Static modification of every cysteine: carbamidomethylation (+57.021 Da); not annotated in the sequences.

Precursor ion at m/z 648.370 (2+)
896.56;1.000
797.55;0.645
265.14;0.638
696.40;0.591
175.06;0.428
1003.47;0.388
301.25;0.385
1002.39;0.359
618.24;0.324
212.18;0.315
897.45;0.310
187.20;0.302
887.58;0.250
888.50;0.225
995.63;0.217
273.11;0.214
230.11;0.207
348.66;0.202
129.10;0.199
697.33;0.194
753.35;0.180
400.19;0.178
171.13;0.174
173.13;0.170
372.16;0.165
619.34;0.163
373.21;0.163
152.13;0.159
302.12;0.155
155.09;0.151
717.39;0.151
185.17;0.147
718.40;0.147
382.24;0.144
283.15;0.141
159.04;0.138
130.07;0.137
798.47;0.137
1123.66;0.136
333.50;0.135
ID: ATGAVVTPPEVVR
P(correct): 99%
Alternative assignments: none close
Matched intensity: 55%
Bonds covered: 7 of 12
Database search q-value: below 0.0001
Taxon: Mycolicibacterium smegmatis
Observed mass: 1294.725 Da
Order not fixed by the main ion series: A1-T2, P8-V12
Fragment annotation: b(2)-H2O 155.09 | b(2) 173.13 | y(1) 175.06 | b(3)-H2O 212.18 | b(3) 230.11 | a(4) 273.11 | b(4)-H2O 283.15 | b(4) 301.25 | y(6)^2 348.66 | a(5) 372.16 | b(5)-H2O 382.24 | b(5) 400.19 | y(6) 696.40 | y(7) 797.55 | y(7) 13C 798.47 | y(8) 896.56 | y(8) 13C 897.45 | y(9) 995.63 | y(11) 1123.66

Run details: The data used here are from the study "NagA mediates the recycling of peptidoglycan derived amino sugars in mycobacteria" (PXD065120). The sample comes from Mycolicibacterium smegmatis. Conditions of this sample: material: whole cells; medium: Middlebrook 7H9; time: mid-exponential phase (OD600 0.8); genotype: nagA deletion mutant. Cleaved with trypsin. What were the spectra measured on? Orbitrap Fusion. The fragment scans are low resolution (about ±0.5 m/z).